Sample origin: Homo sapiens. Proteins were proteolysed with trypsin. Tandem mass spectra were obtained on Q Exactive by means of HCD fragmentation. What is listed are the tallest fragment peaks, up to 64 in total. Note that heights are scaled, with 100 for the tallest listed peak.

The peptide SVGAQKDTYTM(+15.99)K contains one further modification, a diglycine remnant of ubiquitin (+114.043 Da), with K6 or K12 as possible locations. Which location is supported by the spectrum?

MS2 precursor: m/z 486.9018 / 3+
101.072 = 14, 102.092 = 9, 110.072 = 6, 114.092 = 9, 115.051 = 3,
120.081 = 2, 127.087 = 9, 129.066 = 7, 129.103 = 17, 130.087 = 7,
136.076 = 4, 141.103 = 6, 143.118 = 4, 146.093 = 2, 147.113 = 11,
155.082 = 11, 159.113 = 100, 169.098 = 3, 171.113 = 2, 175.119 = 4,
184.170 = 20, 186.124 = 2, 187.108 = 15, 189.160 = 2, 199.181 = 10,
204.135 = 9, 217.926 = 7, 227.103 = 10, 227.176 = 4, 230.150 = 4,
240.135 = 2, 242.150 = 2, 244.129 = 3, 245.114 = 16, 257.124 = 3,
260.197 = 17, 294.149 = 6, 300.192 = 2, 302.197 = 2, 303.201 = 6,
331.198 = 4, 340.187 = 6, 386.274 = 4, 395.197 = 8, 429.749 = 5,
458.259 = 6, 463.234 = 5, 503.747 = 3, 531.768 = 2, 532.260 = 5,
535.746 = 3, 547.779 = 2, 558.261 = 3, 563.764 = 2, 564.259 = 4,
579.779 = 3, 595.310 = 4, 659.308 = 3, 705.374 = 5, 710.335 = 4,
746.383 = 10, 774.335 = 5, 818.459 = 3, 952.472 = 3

K6, not K12, is consistent with y1 at 147.113, y2 at 294.149 and y3 at 395.197. Site: K6. Peptide: SVGAQK(+114.04)DTYTM(+15.99)K.

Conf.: 0.99
Interpreted peaks:
159.113  a2
129.103  y1-H2O
187.108  b2
101.072  imm Q
147.113  y1
395.197  y3
130.087  y1-NH3
294.149  y2
774.335  y6
710.335  y6-CH4SO
564.259  y8-NH3^2+
331.198  y3-CH4SO
595.310  y5-CH4SO
230.150  y2-CH4SO
136.076  imm Y
244.129  b3
659.308  y5
169.098  b2-H2O
558.261  y4
257.124  GAQ internal
952.472  y7-CH4SO
563.764  y8-H2O^2+